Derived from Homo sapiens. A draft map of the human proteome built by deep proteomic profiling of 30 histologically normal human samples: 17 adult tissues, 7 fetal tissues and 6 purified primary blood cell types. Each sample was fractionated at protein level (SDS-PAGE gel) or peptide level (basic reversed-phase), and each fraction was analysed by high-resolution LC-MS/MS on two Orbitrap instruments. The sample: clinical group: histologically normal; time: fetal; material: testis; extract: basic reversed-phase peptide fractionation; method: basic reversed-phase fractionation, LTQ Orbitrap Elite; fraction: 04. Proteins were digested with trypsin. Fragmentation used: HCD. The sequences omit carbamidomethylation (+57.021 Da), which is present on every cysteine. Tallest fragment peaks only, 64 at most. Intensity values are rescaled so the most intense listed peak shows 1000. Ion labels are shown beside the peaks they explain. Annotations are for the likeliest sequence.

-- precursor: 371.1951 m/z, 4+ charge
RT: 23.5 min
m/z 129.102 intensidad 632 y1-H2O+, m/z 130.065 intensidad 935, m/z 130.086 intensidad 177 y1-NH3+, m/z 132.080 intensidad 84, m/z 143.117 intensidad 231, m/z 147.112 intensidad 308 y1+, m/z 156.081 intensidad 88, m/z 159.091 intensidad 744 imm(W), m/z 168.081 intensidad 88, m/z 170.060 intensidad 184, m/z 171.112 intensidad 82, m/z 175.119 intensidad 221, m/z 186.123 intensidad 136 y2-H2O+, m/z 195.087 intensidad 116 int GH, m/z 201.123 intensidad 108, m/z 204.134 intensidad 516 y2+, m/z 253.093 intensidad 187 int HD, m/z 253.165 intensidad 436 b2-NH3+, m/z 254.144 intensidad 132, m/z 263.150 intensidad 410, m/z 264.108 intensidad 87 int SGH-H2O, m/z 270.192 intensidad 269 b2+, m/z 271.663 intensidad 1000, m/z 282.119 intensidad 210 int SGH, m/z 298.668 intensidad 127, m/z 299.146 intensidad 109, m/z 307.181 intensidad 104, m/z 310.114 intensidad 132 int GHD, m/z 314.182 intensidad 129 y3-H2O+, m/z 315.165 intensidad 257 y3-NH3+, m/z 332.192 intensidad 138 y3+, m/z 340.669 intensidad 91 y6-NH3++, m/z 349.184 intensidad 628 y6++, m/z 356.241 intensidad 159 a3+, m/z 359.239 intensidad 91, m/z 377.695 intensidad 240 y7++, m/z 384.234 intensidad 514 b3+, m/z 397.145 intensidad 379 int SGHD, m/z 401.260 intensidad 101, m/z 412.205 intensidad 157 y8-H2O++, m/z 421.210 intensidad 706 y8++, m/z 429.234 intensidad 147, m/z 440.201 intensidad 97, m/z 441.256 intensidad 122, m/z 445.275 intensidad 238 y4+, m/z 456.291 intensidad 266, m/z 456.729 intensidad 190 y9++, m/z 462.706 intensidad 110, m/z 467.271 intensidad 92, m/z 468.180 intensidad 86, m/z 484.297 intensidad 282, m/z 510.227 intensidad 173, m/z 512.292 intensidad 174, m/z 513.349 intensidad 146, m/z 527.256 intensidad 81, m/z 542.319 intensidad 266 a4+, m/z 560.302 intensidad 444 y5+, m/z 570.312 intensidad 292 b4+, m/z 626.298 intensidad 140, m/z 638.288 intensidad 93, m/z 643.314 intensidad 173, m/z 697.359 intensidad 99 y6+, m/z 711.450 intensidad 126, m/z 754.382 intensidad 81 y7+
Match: LRNWASGHDLQGK (99%)
Modifications: none; Precursor error: -1.5 ppm; Bond coverage: 11 of 12; Protein match: NADH dehydrogenase [ubiquinone] 1 alpha subcomplex subunit 7 (NDUFA7, O95182); Position in protein: 11-23; Organism: Homo sapiens; Precursor neutral mass: 1480.751 Da